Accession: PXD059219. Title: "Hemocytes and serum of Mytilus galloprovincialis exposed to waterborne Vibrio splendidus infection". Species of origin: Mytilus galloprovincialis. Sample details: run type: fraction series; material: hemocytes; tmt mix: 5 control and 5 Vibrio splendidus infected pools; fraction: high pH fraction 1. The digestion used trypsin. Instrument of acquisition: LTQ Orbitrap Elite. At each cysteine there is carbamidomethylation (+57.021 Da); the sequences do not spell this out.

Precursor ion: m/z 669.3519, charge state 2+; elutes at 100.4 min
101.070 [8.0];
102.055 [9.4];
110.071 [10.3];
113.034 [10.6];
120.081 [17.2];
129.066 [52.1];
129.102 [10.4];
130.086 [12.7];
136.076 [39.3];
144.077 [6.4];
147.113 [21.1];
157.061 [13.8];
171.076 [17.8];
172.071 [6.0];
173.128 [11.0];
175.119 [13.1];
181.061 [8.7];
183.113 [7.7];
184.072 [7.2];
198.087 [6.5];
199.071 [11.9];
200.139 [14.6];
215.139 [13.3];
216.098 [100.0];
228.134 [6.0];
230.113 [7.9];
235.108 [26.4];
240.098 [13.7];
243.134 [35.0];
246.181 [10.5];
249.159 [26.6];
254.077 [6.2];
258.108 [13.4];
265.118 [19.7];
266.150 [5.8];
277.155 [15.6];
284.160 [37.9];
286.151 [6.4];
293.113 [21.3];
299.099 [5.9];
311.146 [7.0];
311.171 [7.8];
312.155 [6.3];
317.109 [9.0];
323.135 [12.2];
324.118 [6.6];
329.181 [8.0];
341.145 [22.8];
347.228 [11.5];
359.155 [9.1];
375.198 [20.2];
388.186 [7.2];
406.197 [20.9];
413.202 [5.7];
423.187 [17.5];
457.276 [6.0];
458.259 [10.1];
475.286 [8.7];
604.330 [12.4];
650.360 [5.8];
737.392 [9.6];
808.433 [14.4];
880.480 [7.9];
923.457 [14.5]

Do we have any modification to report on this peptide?
The answer is no.

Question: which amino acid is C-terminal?
Lysine, written K.

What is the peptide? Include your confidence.
TNLEYIEQTVK (confidence 99%)

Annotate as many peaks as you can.
147.113 y1 | 246.181 y2 | 347.228 y3 | 475.286 y4 | 604.330 y5 | 880.480 y7 | 216.098 b2 | 329.181 b3 | 129.102 y1-H2O | 130.086 y1-NH3 | 457.276 y4-H2O | 458.259 y4-NH3 | 198.087 b2-H2O | 199.071 b2-NH3 | 311.171 b3-H2O | 312.155 b3-NH3 | 341.145 int(EQT-H2O) | 359.155 int(EQT) | 388.186 int(LEY-H2O) | 406.197 int(LEY) | 101.070 immonium Q | 102.055 immonium E | 136.076 immonium Y

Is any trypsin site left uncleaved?
There are none.

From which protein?
C-type lectin domain family 10 member A (MGAL_10B023822, A0A8B6F8K4), residues 38 to 48.